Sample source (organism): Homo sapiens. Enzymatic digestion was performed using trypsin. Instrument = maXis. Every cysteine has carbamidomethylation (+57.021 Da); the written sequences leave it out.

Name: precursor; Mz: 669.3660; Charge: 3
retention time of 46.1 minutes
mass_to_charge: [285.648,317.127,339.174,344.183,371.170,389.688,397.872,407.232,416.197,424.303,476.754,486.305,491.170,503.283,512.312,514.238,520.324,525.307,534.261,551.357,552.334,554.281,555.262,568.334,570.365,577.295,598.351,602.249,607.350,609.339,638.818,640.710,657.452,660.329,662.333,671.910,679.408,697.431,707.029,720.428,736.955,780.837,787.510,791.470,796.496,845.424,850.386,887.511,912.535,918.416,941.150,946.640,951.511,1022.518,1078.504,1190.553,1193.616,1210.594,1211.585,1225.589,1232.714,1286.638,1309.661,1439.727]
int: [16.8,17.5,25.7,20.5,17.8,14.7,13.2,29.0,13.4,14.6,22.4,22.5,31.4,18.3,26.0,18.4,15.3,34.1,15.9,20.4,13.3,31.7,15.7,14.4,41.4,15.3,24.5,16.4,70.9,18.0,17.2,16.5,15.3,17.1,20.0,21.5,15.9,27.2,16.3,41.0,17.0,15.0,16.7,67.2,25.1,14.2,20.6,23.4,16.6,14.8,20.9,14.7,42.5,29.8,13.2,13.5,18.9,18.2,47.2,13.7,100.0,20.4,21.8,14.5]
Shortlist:
#1 ITVVGVGAVGMACAISILM[Oxidation]K [0.99]
Mods: oxidation on M19 | Bonds covered: 10 of 19 | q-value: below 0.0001 | Source protein: L-lactate dehydrogenase A chain (LDHA, P00338) | Organism: Homo sapiens | Observed mass: 2005.076 Da | Residues whose order the peaks leave open: I1-A8, L18-K20
What each peak is:
m/z 607.35: y5+
m/z 791.47: y7+
m/z 951.51: y8+
m/z 720.43: y6+
m/z 1022.52: y9+
m/z 407.23: y3+
m/z 697.43: b8+
m/z 796.50: b9+
m/z 1309.66: y12+
m/z 551.36: b6-H2O+
m/z 1286.64: b14+
m/z 503.28: y4-NH3+
m/z 1210.59: y11+
m/z 679.41: b8-H2O+
m/z 577.30: y10++
m/z 520.32: y4+
m/z 416.20: int(ACAI)